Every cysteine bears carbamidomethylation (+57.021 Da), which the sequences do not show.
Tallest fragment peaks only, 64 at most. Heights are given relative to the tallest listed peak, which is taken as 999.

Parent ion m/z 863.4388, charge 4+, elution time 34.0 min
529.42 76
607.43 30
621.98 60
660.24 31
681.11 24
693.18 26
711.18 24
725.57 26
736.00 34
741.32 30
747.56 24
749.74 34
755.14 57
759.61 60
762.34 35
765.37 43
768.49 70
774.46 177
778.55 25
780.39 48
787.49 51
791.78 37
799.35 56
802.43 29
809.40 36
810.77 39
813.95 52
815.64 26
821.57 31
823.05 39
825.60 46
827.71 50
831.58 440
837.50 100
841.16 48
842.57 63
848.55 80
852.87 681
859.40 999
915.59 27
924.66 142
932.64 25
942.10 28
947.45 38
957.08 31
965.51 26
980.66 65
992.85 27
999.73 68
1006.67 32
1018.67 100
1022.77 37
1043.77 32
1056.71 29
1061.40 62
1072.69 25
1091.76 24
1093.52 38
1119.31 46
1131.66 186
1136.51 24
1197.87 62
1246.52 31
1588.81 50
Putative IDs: {"SAARPTTTRDRPPVRAEPSGTDSPHENHALAR": "very likely"}
Theoretical neutral mass: 3449.7261 Da; Precursor error: +0.0 ppm; Cleavages seen: 5 of 31; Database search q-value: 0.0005; Precursor neutral mass: 3449.726 Da
Labelled peaks: b22^3 at 774.46, y23^3 at 837.50, y8 at 947.45, b18^2 at 980.66, y10 at 1131.66, y15 at 1588.81

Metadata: Species sampled: Pogona vitticeps. Protease for the digest: trypsin. The peptides were measured on Orbitrap Fusion Lumos. Fragment tolerance: 0.5 m/z.